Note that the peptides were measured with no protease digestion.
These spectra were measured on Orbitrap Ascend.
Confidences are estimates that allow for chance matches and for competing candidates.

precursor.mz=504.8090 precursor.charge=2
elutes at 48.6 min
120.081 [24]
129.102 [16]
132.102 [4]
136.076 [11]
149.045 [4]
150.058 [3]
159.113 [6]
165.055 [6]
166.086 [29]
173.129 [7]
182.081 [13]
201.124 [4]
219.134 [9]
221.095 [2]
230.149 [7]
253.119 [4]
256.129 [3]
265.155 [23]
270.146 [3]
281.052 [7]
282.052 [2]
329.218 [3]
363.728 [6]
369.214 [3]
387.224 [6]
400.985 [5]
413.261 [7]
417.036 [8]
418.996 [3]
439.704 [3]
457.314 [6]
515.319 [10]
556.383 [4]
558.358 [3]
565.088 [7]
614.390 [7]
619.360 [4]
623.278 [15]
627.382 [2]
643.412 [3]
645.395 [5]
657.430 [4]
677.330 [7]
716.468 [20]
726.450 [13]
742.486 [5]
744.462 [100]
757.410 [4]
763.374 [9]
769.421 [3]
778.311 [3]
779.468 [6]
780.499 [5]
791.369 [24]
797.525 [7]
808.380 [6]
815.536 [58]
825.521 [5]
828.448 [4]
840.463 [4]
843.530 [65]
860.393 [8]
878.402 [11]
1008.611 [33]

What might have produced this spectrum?
TKKVTSVVF, 99%

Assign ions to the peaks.
166.086 is y1, 265.155 is y2, 779.468 is y7, 230.149 is b2, 457.314 is b4, 558.358 is b5, 645.395 is b6, 744.462 is b7, 843.530 is b8, 627.382 is b6-H2O, 726.450 is b7-H2O, 363.728 is b7-H2O^2+, 825.521 is b8-H2O, 413.261 is b8-H2O^2+, 716.468 is a7, 815.536 is a8, 1008.611 is parent, 173.129 is int. VT-CO, 201.124 is int. VT, 329.218 is int. KVT, 387.224 is int. VTSV, 120.081 is Imm-F

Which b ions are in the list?
b2, b4, b5, b6, b7 and b8.